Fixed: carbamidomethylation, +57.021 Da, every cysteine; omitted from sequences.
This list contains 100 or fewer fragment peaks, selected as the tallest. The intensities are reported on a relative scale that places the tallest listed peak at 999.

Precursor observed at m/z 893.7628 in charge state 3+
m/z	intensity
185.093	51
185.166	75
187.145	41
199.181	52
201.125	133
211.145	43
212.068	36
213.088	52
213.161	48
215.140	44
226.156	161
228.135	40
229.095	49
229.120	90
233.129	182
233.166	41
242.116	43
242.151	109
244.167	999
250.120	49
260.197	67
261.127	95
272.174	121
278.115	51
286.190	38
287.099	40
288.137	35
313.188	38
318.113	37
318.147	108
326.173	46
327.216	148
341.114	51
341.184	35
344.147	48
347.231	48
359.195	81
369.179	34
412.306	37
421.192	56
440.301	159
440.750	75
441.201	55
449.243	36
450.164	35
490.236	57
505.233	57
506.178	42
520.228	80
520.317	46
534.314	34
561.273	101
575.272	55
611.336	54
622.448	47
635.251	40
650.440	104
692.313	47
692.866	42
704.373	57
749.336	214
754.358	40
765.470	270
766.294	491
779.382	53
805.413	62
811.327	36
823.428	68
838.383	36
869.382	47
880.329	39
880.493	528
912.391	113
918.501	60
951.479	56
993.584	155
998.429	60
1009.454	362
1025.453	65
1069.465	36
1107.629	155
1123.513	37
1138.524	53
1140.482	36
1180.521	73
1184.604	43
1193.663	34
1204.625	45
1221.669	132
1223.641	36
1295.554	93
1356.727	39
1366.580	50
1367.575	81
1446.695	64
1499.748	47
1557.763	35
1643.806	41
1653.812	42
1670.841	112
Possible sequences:
  VARLPLDDLNNYDGNPYGMAMDPK	confident
Mods: none; Explained intensity: 67%; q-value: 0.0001; Observed mass: 2678.267 Da
Fragment assignments: 185.09 -> DP-CO internal, 201.13 -> LD-CO internal, 211.15 -> LP internal, 213.09 -> DP internal, 226.16 -> y2-H2O, 228.14 -> LN internal, 229.10 -> NN internal, 229.12 -> LD internal, 233.13 -> PY-CO internal, 244.17 -> y2, 250.12 -> NY-CO internal, 261.13 -> PY internal, 278.12 -> NY internal, 287.10 -> DGN internal, 318.11 -> AMD internal, 318.15 -> PYG internal, 326.17 -> PLD internal, 327.22 -> b3, 341.18 -> y3-H2O, 344.15 -> LDD internal, 359.20 -> y3, 412.31 -> a4, 440.30 -> b4, 440.75 -> b8^2+, 441.20 -> PLDD internal, 450.16 -> NYDG internal, 490.24 -> y4, 505.23 -> y9^2+, 520.23 -> PYGMA internal, 561.27 -> y5, 611.34 -> b11^2+, 622.45 -> a6, 650.44 -> b6, 692.31 -> y6, 692.87 -> b12^2+, 749.34 -> y7, 765.47 -> b7, 880.49 -> b8, 912.39 -> y8, 993.58 -> b9, 1009.45 -> y9, 1107.63 -> b10, 1123.51 -> y10, 1180.52 -> y11, 1193.66 -> a11, 1204.63 -> b11-NH3, 1221.67 -> b11, 1295.55 -> y12, 1499.75 -> b13, 1653.81 -> b15-NH3, 1670.84 -> b15

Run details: The study's record names Candidatus Kuenenia stuttgartensis and Candidatus Brocadia sapporoensis. The study characterises the surface-layer protein glycosylation of anammox bacteria, mainly Ca. Kuenenia stuttgartiensis, using a new untargeted glycoproteomics approach that bins glycan masses from high-resolution shotgun proteomics data. Enrichment culture biomass and a gel-isolated putative surface-layer protein of Ca. Brocadia sapporoensis were analysed. Sample details: material: enrichment culture biomass. Protein cleavage by trypsin. Fragmentation: HCD; instrument: Q Exactive.